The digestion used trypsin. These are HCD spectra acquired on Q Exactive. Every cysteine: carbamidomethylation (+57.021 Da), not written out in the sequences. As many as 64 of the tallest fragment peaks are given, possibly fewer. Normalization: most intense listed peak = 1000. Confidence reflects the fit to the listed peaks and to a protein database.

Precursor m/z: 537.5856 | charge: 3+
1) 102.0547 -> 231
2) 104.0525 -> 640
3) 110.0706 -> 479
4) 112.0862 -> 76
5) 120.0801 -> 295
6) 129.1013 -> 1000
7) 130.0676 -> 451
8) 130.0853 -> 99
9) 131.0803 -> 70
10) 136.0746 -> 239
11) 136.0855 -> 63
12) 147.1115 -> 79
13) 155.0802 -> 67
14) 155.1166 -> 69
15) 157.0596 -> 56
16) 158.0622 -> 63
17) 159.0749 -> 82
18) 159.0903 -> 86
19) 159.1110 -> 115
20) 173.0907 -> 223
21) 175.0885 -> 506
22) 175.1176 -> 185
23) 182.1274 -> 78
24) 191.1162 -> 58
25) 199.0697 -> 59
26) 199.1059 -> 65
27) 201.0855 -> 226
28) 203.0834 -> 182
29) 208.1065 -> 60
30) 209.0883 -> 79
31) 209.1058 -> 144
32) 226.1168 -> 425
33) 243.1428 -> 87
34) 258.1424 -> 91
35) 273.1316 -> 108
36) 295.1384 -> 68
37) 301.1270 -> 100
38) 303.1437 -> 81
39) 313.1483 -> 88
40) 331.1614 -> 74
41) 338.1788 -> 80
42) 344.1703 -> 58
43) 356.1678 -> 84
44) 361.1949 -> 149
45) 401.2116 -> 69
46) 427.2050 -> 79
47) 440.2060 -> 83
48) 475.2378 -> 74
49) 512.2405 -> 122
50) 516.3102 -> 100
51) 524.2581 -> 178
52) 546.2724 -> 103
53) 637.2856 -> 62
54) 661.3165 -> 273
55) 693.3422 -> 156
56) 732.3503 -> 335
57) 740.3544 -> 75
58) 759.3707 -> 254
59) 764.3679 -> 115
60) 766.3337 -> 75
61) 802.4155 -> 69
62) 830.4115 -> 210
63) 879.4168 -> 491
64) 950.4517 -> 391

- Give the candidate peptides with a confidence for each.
  MAESNKAFAHYRW
Confidence: near certain

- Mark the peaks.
  102.0547 is imm E; 104.0525 is imm M; 110.0706 is imm H; 112.0862 is imm R-NH3; 120.0801 is imm F; 136.0746 is imm Y; 159.0903 is imm W; 173.0907 is int. AE-CO; 175.0885 is a2; 201.0855 is int. AE; 203.0834 is b2; 243.1428 is int. NK; 273.1316 is int. HY-CO; 301.1270 is int. HY; 331.1614 is y4++; 344.1703 is y2-NH3; 356.1678 is int. FAH; 361.1949 is y2; 401.2116 is int. SNKA; 427.2050 is int. AFAH; 440.2060 is b8++; 524.2581 is y3; 661.3165 is y4; 732.3503 is y5; 740.3544 is y12++; 879.4168 is y6

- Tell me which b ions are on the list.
  b2 and b8.